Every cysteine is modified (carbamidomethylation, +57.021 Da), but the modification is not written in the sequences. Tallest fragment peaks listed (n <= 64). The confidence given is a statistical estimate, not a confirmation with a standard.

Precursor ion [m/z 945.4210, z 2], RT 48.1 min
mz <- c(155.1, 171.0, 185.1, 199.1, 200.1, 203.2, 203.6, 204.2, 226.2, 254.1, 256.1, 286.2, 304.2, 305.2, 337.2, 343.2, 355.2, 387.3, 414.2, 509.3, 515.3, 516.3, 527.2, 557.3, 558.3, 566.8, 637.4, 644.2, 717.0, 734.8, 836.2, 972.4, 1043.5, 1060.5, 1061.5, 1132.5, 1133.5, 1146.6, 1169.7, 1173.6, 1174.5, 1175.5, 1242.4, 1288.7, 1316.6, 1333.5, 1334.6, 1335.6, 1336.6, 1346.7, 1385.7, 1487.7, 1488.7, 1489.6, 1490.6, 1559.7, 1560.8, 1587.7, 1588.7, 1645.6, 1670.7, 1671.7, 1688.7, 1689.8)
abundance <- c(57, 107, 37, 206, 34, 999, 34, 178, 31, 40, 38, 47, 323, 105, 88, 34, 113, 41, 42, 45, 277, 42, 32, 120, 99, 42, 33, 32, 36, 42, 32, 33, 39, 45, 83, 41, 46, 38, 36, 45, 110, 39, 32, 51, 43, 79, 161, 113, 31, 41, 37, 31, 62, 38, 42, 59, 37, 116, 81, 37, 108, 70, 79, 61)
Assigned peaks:
y2	203.2
y3	304.2
y6	557.3
y14^2+	717.0
b11	1060.5
b12	1173.6
b13	1333.5
b15	1487.7
y3-18	286.2
b6-18	527.2
b13-17	1316.6
b17-17	1670.7
b17-17 13C	1671.7
Peptide matches:
- DSPTGSSGSFHLCPGVTPS [90%]
Modified residues: only the fixed ones
Elemental formula: C79H120N22O30S
Precursor error: +0.7 ppm
Explained intensity: 37%
Cleavages seen: 7 of 18
From protein: Serine/arginine repetitive matrix protein 2 (Srrm2, Q8BTI8)
Residues: 992-1010
Measured neutral mass: 1888.827 Da

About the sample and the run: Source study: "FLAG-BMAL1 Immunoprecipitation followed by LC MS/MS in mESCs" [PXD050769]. Taxon: Mus musculus. The proteins had been digested by trypsin. Instrument = LTQ Orbitrap; fragmentation = HCD. Fragment masses are of low resolution, good to about 0.5 m/z.